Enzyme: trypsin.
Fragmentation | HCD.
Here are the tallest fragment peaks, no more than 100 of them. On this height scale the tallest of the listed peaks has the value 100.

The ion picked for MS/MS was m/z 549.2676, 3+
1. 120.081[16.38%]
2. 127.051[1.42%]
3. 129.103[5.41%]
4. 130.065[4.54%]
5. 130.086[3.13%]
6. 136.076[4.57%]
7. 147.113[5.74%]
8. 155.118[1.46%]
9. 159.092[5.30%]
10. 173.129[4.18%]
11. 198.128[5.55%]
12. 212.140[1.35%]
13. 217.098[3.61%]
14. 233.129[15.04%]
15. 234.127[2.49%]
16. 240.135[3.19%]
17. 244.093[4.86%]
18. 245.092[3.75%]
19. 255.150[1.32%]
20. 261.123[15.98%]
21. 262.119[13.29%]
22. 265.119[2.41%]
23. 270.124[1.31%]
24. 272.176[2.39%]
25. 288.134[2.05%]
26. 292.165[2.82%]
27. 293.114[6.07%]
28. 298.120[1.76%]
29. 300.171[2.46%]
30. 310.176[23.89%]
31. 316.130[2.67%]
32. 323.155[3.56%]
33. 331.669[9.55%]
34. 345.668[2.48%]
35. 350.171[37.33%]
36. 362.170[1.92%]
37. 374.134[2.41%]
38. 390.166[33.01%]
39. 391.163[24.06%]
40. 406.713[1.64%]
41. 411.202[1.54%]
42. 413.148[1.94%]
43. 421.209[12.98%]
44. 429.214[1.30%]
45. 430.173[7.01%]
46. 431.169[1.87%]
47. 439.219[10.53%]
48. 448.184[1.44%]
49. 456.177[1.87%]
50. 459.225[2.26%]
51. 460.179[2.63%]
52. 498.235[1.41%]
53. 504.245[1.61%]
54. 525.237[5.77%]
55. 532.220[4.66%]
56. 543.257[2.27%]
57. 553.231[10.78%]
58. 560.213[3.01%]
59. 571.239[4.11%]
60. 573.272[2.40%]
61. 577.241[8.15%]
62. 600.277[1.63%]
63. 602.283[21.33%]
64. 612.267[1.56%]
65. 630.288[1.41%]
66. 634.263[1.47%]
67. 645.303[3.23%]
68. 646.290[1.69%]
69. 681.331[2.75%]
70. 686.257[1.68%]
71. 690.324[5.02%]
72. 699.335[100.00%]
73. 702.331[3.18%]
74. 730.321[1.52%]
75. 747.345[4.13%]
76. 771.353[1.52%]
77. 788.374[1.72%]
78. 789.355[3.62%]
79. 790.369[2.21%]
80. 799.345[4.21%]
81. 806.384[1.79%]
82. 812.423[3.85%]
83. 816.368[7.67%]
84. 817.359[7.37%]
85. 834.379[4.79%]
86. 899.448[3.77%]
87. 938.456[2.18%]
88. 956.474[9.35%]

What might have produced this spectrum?
FNEWLGSLPYEYK
Match confidence: 0.99

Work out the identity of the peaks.
  120.081 immonium F
  129.103 y1-H2O
  130.086 y1-NH3
  136.076 immonium Y
  147.113 y1
  159.092 immonium W
  233.129 internal-PY-CO
  234.127 a2
  244.093 internal-NE
  245.092 b2-NH3
  261.123 internal-PY
  262.119 b2
  265.119 internal-YE-CO
  272.176 internal-WL-CO
  288.134 internal-EW-CO
  292.165 y2-H2O
  293.114 internal-YE
  298.120 internal-EW-H2O
  300.171 internal-WL
  310.176 y2
  316.130 internal-EW
  350.171 y5 2+
  374.134 b3-NH3
  390.166 internal-PYE
  391.163 b3
  406.713 y6 2+
  411.202 internal-EWL-H2O
  421.209 y3-H2O
  429.214 internal-EWL
  430.173 internal-NEW
  439.219 y3
  456.177 internal-YEY
  543.257 internal-NEWL
  553.231 internal-PYEY
  560.213 b4-NH3
  577.241 b4
  602.283 y4
  681.331 y5-H2O
  690.324 b5
  699.335 y5
  730.321 b6-NH3
  747.345 b6
  806.384 a7
  812.423 y6
  816.368 b7-H2O
  817.359 b7-NH3
  834.379 b7
  899.448 y7
  938.456 y8-H2O
  956.474 y8

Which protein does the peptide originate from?
Metallophosphoesterase domain-containing protein 1 (MPPED1, O15442), residues 131 to 143.

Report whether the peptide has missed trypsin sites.
Zero missed sites.

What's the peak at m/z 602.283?
m/z 602.283, ion y4, the last 4 residues (YEYK), charge 1+.

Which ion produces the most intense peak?
The ion observed at m/z 699.335 is y5. It represents the last 5 residues (PYEYK), charge 1+.